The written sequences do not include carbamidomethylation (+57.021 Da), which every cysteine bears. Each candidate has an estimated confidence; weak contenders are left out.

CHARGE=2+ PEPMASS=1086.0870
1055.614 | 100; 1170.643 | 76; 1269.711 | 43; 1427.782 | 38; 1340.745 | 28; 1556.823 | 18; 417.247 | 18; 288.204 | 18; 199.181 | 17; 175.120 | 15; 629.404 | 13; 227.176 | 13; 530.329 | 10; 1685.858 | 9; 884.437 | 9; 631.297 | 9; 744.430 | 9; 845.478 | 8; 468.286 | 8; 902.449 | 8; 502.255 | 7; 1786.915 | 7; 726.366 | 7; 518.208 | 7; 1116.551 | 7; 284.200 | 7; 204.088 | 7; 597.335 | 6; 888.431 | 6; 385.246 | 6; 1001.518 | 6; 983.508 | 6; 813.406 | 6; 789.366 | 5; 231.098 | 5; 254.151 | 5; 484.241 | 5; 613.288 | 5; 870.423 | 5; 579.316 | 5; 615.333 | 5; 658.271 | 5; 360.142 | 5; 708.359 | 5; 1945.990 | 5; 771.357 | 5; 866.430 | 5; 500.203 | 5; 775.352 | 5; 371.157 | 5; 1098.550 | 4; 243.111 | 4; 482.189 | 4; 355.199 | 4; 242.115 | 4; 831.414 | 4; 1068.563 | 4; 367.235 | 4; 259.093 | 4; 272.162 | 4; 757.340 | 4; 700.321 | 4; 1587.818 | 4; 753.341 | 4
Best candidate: ILGTTEESAVDPLTDVIELR
Confidence in the match: very high, 99%
Modifications: none
Calculated monoisotopic mass: 2170.1369 Da
Precursor mass error: +10.4 ppm
Bond coverage: 17 of 19
Peptide ends: one end was not made by the enzyme
Order taken from the database: P12-L13
Peak assignments: 1055.614 -> y9 | 1170.643 -> y10 | 1269.711 -> y11 | 1427.782 -> y13 | 1340.745 -> y12 | 1556.823 -> y14 | 417.247 -> y3 | 288.204 -> y2 | 199.181 -> a2 | 175.120 -> y1 | 629.404 -> y5 | 227.176 -> b2 | 530.329 -> y4 | 1685.858 -> y15 | 884.437 -> b9-H2O | 744.430 -> y6 | 845.478 -> y7 | 468.286 -> b5-H2O | 902.449 -> b9 | 1786.915 -> y16 | 726.366 -> b7-H2O | 1116.551 -> b11 | 284.200 -> b3 | 385.246 -> b4 | 1001.518 -> b10 | 983.508 -> b10-H2O | 813.406 -> b8-H2O | 231.098 -> internal TE | 254.151 -> internal LGT-H2O | 615.333 -> b6 | 360.142 -> internal TEE | 831.414 -> b8 | 367.235 -> b4-H2O | 259.093 -> internal EE | 272.162 -> internal LGT

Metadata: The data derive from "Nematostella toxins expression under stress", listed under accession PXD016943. The sample analysed here came from Nematostella vectensis. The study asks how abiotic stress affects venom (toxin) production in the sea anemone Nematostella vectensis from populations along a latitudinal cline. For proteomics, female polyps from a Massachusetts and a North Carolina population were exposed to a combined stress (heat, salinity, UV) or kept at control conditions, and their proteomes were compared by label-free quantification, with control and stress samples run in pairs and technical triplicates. The sample: material: whole polyps (3 females pooled); strain: North Carolina population; treatment: control (20 °C, normal conditions). The proteins were cleaved with trypsin. MS/MS on Q Exactive, fragmentation by HCD.